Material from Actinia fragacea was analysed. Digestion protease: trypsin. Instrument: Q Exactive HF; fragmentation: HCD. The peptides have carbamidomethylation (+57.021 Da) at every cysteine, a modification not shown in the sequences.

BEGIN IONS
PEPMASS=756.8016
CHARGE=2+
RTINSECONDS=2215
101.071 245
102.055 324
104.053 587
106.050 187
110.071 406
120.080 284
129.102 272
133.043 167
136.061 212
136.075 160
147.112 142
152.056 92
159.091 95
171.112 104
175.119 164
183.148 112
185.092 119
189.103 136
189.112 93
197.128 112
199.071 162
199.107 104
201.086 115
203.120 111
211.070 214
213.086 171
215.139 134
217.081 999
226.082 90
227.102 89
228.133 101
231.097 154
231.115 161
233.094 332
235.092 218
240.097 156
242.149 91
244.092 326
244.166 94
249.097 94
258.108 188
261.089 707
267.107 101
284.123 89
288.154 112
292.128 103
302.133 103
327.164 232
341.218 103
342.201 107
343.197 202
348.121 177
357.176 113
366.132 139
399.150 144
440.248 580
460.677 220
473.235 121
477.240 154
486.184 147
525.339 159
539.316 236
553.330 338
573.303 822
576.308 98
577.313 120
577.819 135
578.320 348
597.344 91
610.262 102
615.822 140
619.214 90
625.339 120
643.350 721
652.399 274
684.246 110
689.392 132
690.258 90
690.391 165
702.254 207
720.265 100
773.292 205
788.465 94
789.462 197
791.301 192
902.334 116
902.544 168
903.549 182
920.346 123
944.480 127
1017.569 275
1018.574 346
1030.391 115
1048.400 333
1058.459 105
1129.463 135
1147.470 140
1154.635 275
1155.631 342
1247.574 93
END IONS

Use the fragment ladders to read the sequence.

Neutral precursor mass: 1511.589 Da, from m/z 756.8016 at charge 2+.

y ladder (C-terminus first), start = water + proton (19.018):
y1 106.050: +87.032 = S
y2 235.092: +129.042 = E
y3 366.132: +131.040 = M
From the last y ion to the intact peptide (MH+): 1146.46 = a gap, not read here

Here is the b series, read from the N-terminus and starting from a proton (1.007):
b2 231.097: +230.090 = a mass that would fit E + T, or M + V
b3 302.133: +71.036 = A
b 619.214: +317.081 = a gap, not read here
b 720.265: +101.051 = T
b 791.301: +71.036 = A
b 920.346: +129.045 = E
b 1048.400: +128.054 = Q
b 1147.470: +99.070 = V
MH+ - H2O - last b ion: 347.12 = a gap, not read here

What the steps support is [230.090]A[317.081]TAEQVMES; they leave the rest open.

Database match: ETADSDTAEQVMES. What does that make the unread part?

The gap of 230.090 is ET, calculated 230.090.
The gap of 317.081 is DSD, calculated 317.086.
Peptide mass: 1511.593 Da (calculated).

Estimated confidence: 99%
What each peak is: 106.050 is y1+, 235.092 is y2+, 366.132 is y3+, 231.097 is b2+, 302.133 is b3+, 619.214 is b6+, 720.265 is b7+, 791.301 is b8+, 920.346 is b9+, 1048.400 is b10+, 1147.470 is b11+, 217.081 is y2-H2O+, 348.121 is y3-H2O+, 213.086 is b2-H2O+, 284.123 is b3-H2O+, 399.150 is b4-H2O+, 486.184 is b5-H2O+, 702.254 is b7-H2O+, 773.292 is b8-H2O+, 902.334 is b9-H2O+, 1030.391 is b10-H2O+, 1129.463 is b11-H2O+, 102.055 is a1+, 357.176 is int. EQV, 101.071 is imm Q, 104.053 is imm M